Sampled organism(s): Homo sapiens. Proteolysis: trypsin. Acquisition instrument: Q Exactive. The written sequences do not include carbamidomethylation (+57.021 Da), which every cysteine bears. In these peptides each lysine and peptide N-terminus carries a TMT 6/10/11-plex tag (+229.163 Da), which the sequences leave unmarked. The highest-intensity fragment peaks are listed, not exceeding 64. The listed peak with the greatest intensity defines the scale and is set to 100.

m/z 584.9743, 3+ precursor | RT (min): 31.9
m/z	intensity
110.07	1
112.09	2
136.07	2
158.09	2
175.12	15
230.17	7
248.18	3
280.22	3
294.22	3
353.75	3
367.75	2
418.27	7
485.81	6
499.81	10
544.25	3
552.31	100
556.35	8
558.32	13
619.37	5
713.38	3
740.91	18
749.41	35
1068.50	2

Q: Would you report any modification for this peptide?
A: Yes, it is modified: phosphorylation on S7.

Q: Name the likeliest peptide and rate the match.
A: {"KFTYLGS(ph)QDR": "99%"}

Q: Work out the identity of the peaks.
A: {"precursor-H3PO4^3": 552.31, "b9-H3PO4^2": 740.91, "y1": 175.12, "b4^2": 499.81, "b5^2": 556.35, "tag ion": 230.17, "b3^2": 418.27, "b7-H3PO4^2": 619.37, "y5-H3PO4": 544.25, "b1^2": 294.22, "b2^2": 367.75, "Imm-R-NH3": 112.09, "y1-NH3": 158.09}

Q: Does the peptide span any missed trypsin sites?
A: Missed cleavage count: 1; located after K1.

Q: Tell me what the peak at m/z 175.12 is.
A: Ion y1 is the peak at m/z 175.12: the last residue (R), charge 1+.

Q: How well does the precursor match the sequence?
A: The expected m/z is 584.9744, making the error -0.1 ppm.

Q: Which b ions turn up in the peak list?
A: b1, b2, b3, b4 and b5.